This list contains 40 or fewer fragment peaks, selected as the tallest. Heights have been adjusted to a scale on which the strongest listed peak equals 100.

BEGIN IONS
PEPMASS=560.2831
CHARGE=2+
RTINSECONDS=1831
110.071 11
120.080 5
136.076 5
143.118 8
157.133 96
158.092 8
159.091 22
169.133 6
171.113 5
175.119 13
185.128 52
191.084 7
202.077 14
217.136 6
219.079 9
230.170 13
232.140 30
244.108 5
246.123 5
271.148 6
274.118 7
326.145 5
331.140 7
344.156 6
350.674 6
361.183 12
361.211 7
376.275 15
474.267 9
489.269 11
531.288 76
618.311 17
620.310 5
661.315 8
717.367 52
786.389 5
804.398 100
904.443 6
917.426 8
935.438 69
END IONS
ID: ALMSWGIEGR (0.99)
Precursor mass error: -2.3 ppm; Matched intensity: 82%; Order not fixed by the main ion series: A1-L2
Marked peaks:
- int. GI-CO, 143.118
- a2+, 157.133
- y1-NH3+, 158.092
- imm W, 159.091
- int. GI, 171.113
- y1+, 175.119
- b2+, 185.128
- int. MS-CO, 191.084
- int. MS, 219.079
- y2+, 232.140
- int. WG, 244.108
- int. SW-CO, 246.123
- int. SW, 274.118
- int. SWG, 331.140
- y3-NH3+, 344.156
- y6-NH3++, 350.674
- y3+, 361.183
- y4+, 474.267
- y5+, 531.288
- y6+, 717.367
- y7-H2O+, 786.389
- y7+, 804.398
- y8-H2O+, 917.426
- y8+, 935.438

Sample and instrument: Derived from Chryseobacterium sp. P567. Conditions of this sample: strain: WX1; material: cells; time: 24 h; medium: doxycycline degradation medium. Peptides were generated by digestion with trypsin. Spectra were acquired by HCD fragmentation; the instrument was Orbitrap Exploris 480.